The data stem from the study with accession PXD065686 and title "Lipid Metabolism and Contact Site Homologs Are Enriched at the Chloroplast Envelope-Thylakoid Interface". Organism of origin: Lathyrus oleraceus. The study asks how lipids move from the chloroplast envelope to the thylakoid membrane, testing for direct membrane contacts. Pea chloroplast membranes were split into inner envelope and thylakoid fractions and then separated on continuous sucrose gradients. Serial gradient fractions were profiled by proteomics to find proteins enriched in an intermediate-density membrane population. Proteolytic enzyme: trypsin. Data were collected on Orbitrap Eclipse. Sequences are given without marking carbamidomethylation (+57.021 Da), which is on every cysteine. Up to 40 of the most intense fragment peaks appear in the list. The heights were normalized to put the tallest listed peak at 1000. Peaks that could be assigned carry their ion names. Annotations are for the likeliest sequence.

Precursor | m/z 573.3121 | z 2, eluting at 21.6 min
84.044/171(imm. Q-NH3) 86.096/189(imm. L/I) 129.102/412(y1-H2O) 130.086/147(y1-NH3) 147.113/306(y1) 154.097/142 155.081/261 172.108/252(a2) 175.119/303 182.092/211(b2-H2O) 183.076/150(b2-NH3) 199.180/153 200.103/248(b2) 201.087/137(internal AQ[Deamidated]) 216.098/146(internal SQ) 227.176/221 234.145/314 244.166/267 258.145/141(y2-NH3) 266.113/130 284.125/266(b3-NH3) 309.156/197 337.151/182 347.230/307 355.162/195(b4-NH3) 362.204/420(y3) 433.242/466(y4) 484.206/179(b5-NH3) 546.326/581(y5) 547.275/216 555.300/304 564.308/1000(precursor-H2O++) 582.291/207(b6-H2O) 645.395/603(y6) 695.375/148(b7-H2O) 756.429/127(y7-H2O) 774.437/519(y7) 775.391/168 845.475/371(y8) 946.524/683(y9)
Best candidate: QATAQ[Deamidated]VLASQK, 0.99
PTMs: deamidation on Q5; Error: +0.7 ppm; Explained intensity: 72%; Cleavages seen: 8 of 10; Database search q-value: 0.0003; Source protein: Membrane-associated protein VIPP1, chloroplastic (VIPP1, Q03943); Position in protein: 105-115; Organism: Pisum sativum; Neutral mass: 1144.610 Da; Residues the ladder does not order: Q1-A2, S9-Q10